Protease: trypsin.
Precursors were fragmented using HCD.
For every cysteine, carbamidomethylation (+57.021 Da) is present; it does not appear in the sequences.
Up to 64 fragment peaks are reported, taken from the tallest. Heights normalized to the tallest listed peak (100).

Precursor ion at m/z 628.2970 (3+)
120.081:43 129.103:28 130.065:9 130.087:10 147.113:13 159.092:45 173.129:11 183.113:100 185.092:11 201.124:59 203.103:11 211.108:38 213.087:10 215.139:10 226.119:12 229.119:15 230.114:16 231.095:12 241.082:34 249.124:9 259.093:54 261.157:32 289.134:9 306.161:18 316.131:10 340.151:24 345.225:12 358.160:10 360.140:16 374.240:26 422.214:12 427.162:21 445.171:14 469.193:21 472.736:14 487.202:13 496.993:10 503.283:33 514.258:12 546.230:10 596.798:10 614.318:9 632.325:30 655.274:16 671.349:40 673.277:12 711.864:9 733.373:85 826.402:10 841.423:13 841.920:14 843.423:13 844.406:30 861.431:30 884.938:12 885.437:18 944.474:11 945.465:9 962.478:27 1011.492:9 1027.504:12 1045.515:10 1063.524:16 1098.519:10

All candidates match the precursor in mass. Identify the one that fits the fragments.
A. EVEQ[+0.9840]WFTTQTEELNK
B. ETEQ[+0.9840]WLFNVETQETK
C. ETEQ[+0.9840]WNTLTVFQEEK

Option A, EVEQ[+0.9840]WFTTQTEELNK. b and y ions with a match: 13 for A, 3 for B and 4 for C.

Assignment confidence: high, 99%
Annotated peaks: 733.373 (y6), 201.124 (a2), 259.093 (internal-EQ[+0.9840]), 159.092 (immonium W), 120.081 (immonium F), 211.108 (b2-18), 241.082 (internal-EQ[+0.9840]-18), 503.283 (y4), 261.157 (y2), 632.325 (y5), 844.406 (y7-17), 861.431 (y7), 129.103 (y1-18), 962.478 (y8), 374.240 (y3), 340.151 (b3-18), 469.193 (b4-18), 427.162 (internal-EQ[+0.9840]W-18), 655.274 (b5-18), 360.140 (internal-TEE), 230.114 (internal-TQ), 1063.524 (y9), 229.119 (b2), 445.171 (internal-EQ[+0.9840]W), 472.736 (y8-18^2+), 843.423 (y7-18), 147.113 (y1), 487.202 (b4), 422.214 (y7-18^2+), 673.277 (b5), 944.474 (y8-18), 185.092 (internal-TT-18), 203.103 (internal-TT), 358.160 (b3), 316.131 (internal-Q[+0.9840]W), 1045.515 (y9-18), 596.798 (y10-18^2+), 130.087 (y1-17), 614.318 (y5-18), 249.124 (internal-FT)